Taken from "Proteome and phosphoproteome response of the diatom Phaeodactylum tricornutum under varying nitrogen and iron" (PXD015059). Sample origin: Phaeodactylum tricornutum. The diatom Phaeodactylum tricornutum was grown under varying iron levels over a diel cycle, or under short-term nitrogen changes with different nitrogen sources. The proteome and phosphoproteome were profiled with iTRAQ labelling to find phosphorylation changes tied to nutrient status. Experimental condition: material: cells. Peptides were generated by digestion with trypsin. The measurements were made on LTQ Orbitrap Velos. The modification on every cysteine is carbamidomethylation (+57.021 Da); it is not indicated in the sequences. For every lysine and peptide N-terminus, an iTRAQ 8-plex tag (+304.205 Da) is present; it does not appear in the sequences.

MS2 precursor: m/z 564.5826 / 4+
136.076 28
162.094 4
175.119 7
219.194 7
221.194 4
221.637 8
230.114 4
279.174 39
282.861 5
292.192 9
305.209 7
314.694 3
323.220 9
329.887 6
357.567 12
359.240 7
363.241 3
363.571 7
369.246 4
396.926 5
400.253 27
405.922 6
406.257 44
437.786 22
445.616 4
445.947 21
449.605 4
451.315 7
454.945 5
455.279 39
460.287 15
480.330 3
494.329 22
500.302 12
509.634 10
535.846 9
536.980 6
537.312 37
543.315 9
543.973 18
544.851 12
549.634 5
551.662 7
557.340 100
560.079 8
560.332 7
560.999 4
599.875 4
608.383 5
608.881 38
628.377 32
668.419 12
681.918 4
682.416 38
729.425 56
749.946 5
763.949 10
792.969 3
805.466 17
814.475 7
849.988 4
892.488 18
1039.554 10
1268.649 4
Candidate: HKITQFYTAPTAIR
P(correct): 0.99
Elemental formula: C90[13C]14H167N27[15N]2O26
Precursor mass error: -1.5 ppm
Cleavages seen: 12 of 13
Source protein: Acetyl-coenzyme A synthetase (PHATRDRAFT_22974, B7G9F0)
Organism: Phaeodactylum tricornutum
Precursor neutral mass: 2254.301 Da
Residues whose order the peaks leave open: A12-I13
Peak assignments:
imm Y: 136.08
y1+: 175.12
b1++: 221.64
internal-TQ: 230.11
y5++: 279.17
b2+++: 292.19
cleaved tag: 305.21
y6++: 314.69
b3+++: 329.89
y3+: 359.24
b4+++: 363.57
b5+++: 406.26
b2++: 437.79
b6+++: 455.28
y4+: 460.29
b3++: 494.33
b7+++: 509.63
b4-H2O++: 535.85
b8+++: 543.32
b4++: 544.85
y5+: 557.34
precursor-H2O++++: 560.08
precursor-NH3++++: 560.33
b5-H2O++: 599.88
b5++: 608.88
y6+: 628.38
b6++: 682.42
y7+: 729.43
b7++: 763.95
b8-H2O++: 805.47
b8++: 814.48
b9++: 849.99
y8+: 892.49
y9+: 1039.55
y11+: 1268.65